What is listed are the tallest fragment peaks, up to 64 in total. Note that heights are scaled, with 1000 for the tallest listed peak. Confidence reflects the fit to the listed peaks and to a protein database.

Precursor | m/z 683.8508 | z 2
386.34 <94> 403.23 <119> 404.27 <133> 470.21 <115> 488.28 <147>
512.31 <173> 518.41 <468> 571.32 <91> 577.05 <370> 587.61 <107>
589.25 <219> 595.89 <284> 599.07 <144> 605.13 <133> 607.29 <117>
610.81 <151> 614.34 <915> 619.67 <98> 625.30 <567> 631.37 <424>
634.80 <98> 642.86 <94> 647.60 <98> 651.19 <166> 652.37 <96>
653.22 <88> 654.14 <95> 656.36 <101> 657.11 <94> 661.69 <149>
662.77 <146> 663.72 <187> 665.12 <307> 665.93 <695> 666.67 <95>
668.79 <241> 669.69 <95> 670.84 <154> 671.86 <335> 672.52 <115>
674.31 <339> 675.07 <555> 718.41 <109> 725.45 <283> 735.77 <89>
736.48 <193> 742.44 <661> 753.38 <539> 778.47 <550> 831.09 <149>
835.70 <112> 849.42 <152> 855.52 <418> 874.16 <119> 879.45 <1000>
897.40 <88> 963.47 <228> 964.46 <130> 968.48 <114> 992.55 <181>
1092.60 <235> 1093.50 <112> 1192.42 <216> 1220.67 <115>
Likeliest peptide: ASSEITFLDEVR
Match confidence: high
Elemental formula: C59H95N15O22
Monoisotopic mass: 1365.6776 Da
Explained intensity: 35%
Bond coverage: 6 of 11
Peak annotations:
y3 403.23
y4 518.41
y5 631.37
y6 778.47
y7 879.45
y8 992.55
b5 488.28
b6 589.25
b7 736.48
b8 849.42
y5-NH3 614.34
b5-H2O 470.21
b6-H2O 571.32
b7-H2O 718.41
precursor-H2O^2 675.07

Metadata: Species in the dataset: Bathymodiolus thermophilus and Bathymodiolus azoricus. Recorded for this sample: material: gill tissue. For digestion, trypsin was used. The fragment scans are low resolution (about ±0.5 m/z).